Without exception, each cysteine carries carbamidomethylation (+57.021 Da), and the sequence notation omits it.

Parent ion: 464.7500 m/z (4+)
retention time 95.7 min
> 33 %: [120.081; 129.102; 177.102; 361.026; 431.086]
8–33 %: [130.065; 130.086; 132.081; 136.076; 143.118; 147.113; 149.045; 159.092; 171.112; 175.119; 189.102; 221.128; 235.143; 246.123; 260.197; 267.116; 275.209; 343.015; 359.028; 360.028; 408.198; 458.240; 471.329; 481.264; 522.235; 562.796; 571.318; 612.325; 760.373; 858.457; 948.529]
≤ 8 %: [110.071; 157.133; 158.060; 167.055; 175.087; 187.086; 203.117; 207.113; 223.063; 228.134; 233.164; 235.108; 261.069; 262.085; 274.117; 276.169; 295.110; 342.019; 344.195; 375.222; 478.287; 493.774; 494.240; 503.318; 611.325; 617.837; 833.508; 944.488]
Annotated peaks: 147.113 = y1, 260.197 = y2, 375.222 = y3, 503.318 = y4, 833.508 = y7, 948.529 = y8, 611.325 = y10++, 295.110 = b2, 408.198 = b3, 522.235 = b5, 129.102 = y1-H2O, 130.086 = y1-NH3, 344.195 = b3-CH4SO, 458.240 = b5-CH4SO, 571.318 = b6-CH4SO, 267.116 = a2, 494.240 = a5, 228.134 = internal-IGG, 120.081 = F immonium, 159.092 = W immonium
Suggested sequence: M(ox)FIGGLSWDTTKKDLK
Confidence: very likely, 90%
Next best: none close
Calculated monoisotopic mass: 1854.9550 Da
Mass error: +8.6 ppm
Intensity explained: 37%
Source protein: Heterogeneous nuclear ribonucleoprotein D0 (HNRNPD, Q14103)
Neutral mass: 1854.971 Da

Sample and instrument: Sampled organism(s): Homo sapiens. Proteins were cut into peptides with trypsin. Which fragmentation method? HCD.